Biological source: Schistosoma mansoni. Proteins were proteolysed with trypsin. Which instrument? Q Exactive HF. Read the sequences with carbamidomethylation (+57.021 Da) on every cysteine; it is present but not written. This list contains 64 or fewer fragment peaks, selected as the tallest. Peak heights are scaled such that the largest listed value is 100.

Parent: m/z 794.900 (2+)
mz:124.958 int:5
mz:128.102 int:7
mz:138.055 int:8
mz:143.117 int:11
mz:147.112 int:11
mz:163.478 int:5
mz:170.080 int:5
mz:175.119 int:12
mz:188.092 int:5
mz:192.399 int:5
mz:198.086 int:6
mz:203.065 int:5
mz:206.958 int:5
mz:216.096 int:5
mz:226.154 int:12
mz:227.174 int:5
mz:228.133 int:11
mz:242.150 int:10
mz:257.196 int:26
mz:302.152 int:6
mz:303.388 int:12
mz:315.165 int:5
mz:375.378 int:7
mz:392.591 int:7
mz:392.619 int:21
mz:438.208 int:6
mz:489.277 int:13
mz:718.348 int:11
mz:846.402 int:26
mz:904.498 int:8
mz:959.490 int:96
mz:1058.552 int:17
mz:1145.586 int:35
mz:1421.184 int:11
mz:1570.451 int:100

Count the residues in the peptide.
14 residues in total.

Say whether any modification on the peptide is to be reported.
No reportable modification.

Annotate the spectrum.
y1 (175.119); y4 (489.277); y6 (718.348); y7 (846.402); y8 (959.490); y9 (1058.552); y10 (1145.586); b2 (203.065); internal QSV (315.165)

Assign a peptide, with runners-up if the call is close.
SDIQSVLQNDSNLR, probability 99%

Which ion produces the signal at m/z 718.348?
That's y6 at m/z 718.348, in other words the last 6 residues (NDSNLR), charge 1+.

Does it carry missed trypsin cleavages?
Missed sites: 0.